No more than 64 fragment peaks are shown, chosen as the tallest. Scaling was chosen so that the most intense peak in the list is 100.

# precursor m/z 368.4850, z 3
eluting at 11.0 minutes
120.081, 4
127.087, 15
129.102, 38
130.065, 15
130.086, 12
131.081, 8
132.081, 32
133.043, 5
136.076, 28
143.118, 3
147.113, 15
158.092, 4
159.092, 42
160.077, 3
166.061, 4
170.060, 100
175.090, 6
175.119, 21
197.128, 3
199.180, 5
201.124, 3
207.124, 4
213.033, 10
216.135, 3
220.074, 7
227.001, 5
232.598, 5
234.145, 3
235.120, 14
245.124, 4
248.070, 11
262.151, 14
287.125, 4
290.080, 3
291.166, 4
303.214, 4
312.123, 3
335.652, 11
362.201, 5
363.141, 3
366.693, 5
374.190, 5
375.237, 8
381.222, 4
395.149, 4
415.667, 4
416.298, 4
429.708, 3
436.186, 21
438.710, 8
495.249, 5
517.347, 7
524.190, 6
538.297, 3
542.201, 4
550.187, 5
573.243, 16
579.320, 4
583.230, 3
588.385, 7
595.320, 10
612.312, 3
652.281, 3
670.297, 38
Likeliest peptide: WSC[+57.0215]PHC[+57.0215]EK - firm, 99%
PTMs: carbamidomethylation on C3 and carbamidomethylation on C6
Elemental formula: C46H66N14O14S2
Calculated mass: 1102.4324 Da
Measured neutral mass: 1102.433 Da
Assigned peaks:
120.081, 4 [unassigned]
127.087, 15 [unassigned]
129.102, 38 [y1-H2O]
130.065, 15 [unassigned]
130.086, 12 [y1-NH3]
131.081, 8 [unassigned]
132.081, 32 [unassigned]
133.043, 5 [Imm-C(cam)]
136.076, 28 [unassigned]
143.118, 3 [unassigned]
147.113, 15 [y1]
158.092, 4 [unassigned]
159.092, 42 [Imm-W]
160.077, 3 [unassigned]
166.061, 4 [unassigned]
170.060, 100 [unassigned]
175.090, 6 [unassigned]
175.119, 21 [unassigned]
197.128, 3 [unassigned]
199.180, 5 [unassigned]
201.124, 3 [unassigned]
207.124, 4 [unassigned]
213.033, 10 [unassigned]
216.135, 3 [unassigned]
220.074, 7 [unassigned]
227.001, 5 [unassigned]
232.598, 5 [unassigned]
234.145, 3 [unassigned]
235.120, 14 [unassigned]
245.124, 4 [unassigned]
248.070, 11 [unassigned]
262.151, 14 [unassigned]
287.125, 4 [y4++]
290.080, 3 [unassigned]
291.166, 4 [unassigned]
303.214, 4 [unassigned]
312.123, 3 [unassigned]
335.652, 11 [y5++]
362.201, 5 [unassigned]
363.141, 3 [unassigned]
366.693, 5 [unassigned]
374.190, 5 [unassigned]
375.237, 8 [unassigned]
381.222, 4 [unassigned]
395.149, 4 [internal C[+57.0215]PH]
415.667, 4 [y6++]
416.298, 4 [unassigned]
429.708, 3 [unassigned]
436.186, 21 [y3]
438.710, 8 [unassigned]
495.249, 5 [unassigned]
517.347, 7 [unassigned]
524.190, 6 [internal PHC[+57.0215]E]
538.297, 3 [unassigned]
542.201, 4 [unassigned]
550.187, 5 [unassigned]
573.243, 16 [y4]
579.320, 4 [unassigned]
583.230, 3 [unassigned]
588.385, 7 [unassigned]
595.320, 10 [unassigned]
612.312, 3 [unassigned]
652.281, 3 [y5-H2O]
670.297, 38 [y5]

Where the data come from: The sample comes from Homo sapiens. Protease for the digest: trypsin. Precursors were fragmented using HCD; instrument: Orbitrap Exploris 480.